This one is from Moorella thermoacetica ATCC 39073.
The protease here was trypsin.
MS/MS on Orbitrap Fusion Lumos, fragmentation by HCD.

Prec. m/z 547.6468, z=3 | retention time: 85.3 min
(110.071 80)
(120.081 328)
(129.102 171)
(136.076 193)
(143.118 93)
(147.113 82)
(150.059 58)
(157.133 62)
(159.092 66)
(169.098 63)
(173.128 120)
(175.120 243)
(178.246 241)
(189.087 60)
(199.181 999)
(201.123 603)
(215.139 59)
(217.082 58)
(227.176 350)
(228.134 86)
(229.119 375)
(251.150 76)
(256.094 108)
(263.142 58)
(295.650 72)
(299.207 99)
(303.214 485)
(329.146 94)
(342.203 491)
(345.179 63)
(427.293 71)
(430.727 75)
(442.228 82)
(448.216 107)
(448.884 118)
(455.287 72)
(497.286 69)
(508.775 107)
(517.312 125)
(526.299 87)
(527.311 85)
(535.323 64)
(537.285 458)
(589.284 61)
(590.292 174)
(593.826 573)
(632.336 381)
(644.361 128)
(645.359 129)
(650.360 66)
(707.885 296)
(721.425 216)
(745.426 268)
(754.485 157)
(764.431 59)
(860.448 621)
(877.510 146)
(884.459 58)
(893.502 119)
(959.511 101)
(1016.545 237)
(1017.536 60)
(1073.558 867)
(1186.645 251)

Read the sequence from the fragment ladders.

From precursor m/z 547.6468 and charge 3+, the neutral mass comes to 1639.919 Da.

y ladder, starting at 19.018 for water plus a proton, read from the C-terminus:
y1 175.120: +156.102 = R
y2 303.214: +128.094 = K
y4 517.312: +214.098 = a gap consistent with D + V
y5 632.336: +115.024 = D
y6 745.426: +113.090 = L/I
y7 860.448: +115.022 = D
y8 959.511: +99.063 = V
y9 1016.545: +57.034 = G
y10 1073.558: +57.013 = G
y11 1186.645: +113.087 = L/I
From the end of the y ladder to the whole peptide (MH+): 454.28 = a gap (residues unknown)

b ladder as read from the N-terminus, with a proton (1.007) as the base:
b2 227.176: +226.169 = possibly L/I + L/I
b3 342.203: +115.027 = D
b4 455.287: +113.084 = L/I

That gives <226.169>DLLGGVDLD<214.098>KR; these steps do not settle the rest. L is written for L/I.

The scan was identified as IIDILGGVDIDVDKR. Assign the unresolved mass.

Gap 226.169 -> II (226.168)
Gap 214.098 -> VD (214.095)
The peptide's calculated mass is 1639.914 Da.

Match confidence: 0.99
Peaks accounted for: 175.12 -> y1, 199.18 -> a2, 201.12 -> internal ID-CO, 227.18 -> b2, 228.13 -> internal LGG, 229.12 -> internal ID, 303.21 -> y2, 329.15 -> internal GGVD, 342.20 -> b3, 427.29 -> a4, 430.73 -> y7++, 455.29 -> b4, 508.78 -> y9++, 517.31 -> y4, 537.29 -> y10++, 593.83 -> y11++, 632.34 -> y5, 650.36 -> y12++, 707.89 -> y13++, 745.43 -> y6, 764.43 -> y14++, 860.45 -> y7, 959.51 -> y8, 1016.55 -> y9, 1073.56 -> y10, 1186.65 -> y11